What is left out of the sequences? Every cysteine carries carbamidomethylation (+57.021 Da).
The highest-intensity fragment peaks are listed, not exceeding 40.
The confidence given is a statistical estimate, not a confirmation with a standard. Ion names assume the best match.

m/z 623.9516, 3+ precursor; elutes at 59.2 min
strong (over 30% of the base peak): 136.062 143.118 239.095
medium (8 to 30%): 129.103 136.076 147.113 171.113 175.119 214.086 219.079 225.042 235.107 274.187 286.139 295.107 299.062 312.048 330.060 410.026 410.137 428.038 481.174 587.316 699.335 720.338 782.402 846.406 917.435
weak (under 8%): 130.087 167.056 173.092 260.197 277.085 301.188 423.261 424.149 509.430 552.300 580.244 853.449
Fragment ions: y1 (147.113), y2 (260.197), y3 (423.261), y4 (552.300), y5 (699.335), y6 (846.406), y7 (917.435), b2 (171.113), b3 (286.139), b5 (580.244), y1-H2O (129.103), y1-NH3 (130.087), y7-CH4SO (853.449), a2 (143.118), int DFM[+15.9949] (410.137), int DFM[+15.9949]A (481.174), imm. Y (136.076)
Peptide: AVDFM[+15.9949]ASSQAFM[+15.9949]EYLK, probability 0.99
Modified residues: oxidation on M5 and oxidation on M12; Chemical formula: C83H124N18O27S2; Error: +0.3 ppm; Matched intensity: 40%; Bond coverage: 10 of 15; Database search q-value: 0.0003; Precursor neutral mass: 1868.833 Da; Order taken from the database: A1-V2, F4-M5, A6-Q9

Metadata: Digestion protease: trypsin.